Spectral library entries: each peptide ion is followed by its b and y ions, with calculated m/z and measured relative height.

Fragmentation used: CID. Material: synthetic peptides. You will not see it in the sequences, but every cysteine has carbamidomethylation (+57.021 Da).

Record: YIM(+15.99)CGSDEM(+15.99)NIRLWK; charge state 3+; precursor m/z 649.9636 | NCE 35
277.155  6 <b2>
301.692  1 <y4++>
333.192  1 <y2>
358.234  1 <y5++>
424.190  5 <b3>
446.276  1 <y3>
488.773  2 <y7++>
553.295  6 <y8++>
584.221  3 <b4>
602.377  3 <y4>
610.808  5 <y9++>
641.242  24 <b5>
654.324  1 <y10++>
682.835  7 <y11++>
715.461  2 <y5>
728.274  3 <b6>
762.850  34 <y12++>
808.349  2 <b13++>
829.504  1 <y6>
836.368  100 <y13++>
843.301  1 <b7>
892.910  5 <y14++>
901.389  1 <b14++>
972.344  1 <b8>
976.540  1 <y7>
1105.582  1 <y8>
1220.609  1 <y9>

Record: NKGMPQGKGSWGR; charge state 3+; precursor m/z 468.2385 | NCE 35
150.587  1 <b3++>
175.119  1 <y1>
216.107  1 <b4++>
232.140  1 <y2>
243.145  5 <b2>
253.130  1 <y4++>
264.634  1 <b5++>
281.640  1 <y5++>
300.167  1 <b3>
328.663  1 <b6++>
345.688  3 <y6++>
357.174  1 <b7++>
374.198  5 <y7++>
418.220  3 <y3>
421.221  1 <b8++>
431.207  11 <b4>
438.228  1 <y8++>
449.732  3 <b9++>
486.754  68 <y9++>
493.248  1 <b10++>
505.252  3 <y4>
528.260  1 <b5>
562.273  27 <y5>
580.785  100 <y11++>
586.287  1 <b11++>
614.798  1 <b12++>
644.833  5 <y12++>
656.318  2 <b6>
690.368  2 <y6>
713.340  2 <b7>
747.390  6 <y7>
841.435  1 <b8>
875.448  1 <y8>
898.456  1 <b9>
972.501  2 <y9>
985.488  1 <b10>
1103.542  1 <y10>
1160.563  1 <y11>
1171.568  1 <b11>

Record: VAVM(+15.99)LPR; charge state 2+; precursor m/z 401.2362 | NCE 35
171.113  23 <b2>
175.119  3 <y1>
266.649  1 <y4++>
270.181  8 <b3>
272.172  16 <y2>
316.183  100 <y5++>
351.702  16 <y6++>
385.256  16 <y3>
417.217  5 <b4>
530.301  7 <b5>
532.291  37 <y4>
627.353  1 <b6>
631.360  55 <y5>
702.397  12 <y6>

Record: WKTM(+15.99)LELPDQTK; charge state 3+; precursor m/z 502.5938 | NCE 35
147.113  2 <y1>
158.094  1 <b2++>
246.127  1 <y4++>
248.160  1 <y2>
282.136  1 <b4++>
294.653  46 <y5++>
315.182  6 <b2>
338.678  10 <b5++>
351.195  15 <y6++>
376.219  2 <y3>
403.199  32 <b6++>
415.716  2 <y7++>
416.229  1 <b3>
459.741  85 <b7++>
472.258  2 <y8++>
491.246  18 <y4>
508.268  2 <b8++>
545.776  1 <y9++>
563.265  2 <b4>
565.781  1 <b9++>
588.299  100 <y5>
596.300  6 <y10++>
660.347  4 <y11++>
676.349  2 <b5>
680.334  2 <b11++>
701.383  25 <y6>
805.391  14 <b6>
830.425  3 <y7>
918.475  12 <b7>
1130.555  1 <b9>

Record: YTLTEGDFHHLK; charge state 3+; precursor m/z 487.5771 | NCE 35
147.113  1 <y1>
199.132  1 <y3++>
260.197  1 <y2>
265.118  11 <b2>
267.661  1 <y4++>
341.195  7 <y5++>
378.202  1 <b3>
397.256  1 <y3>
398.709  1 <y6++>
427.219  4 <y7++>
479.250  1 <b4>
491.741  1 <y8++>
534.315  1 <y4>
542.265  18 <y9++>
598.807  100 <y10++>
608.293  1 <b5>
649.330  21 <y11++>
657.809  1 <b11++>
780.341  1 <b7>
796.410  1 <y6>
853.432  1 <y7>
927.409  1 <b8>
982.474  1 <y8>
1064.468  1 <b9>
1083.522  1 <y9>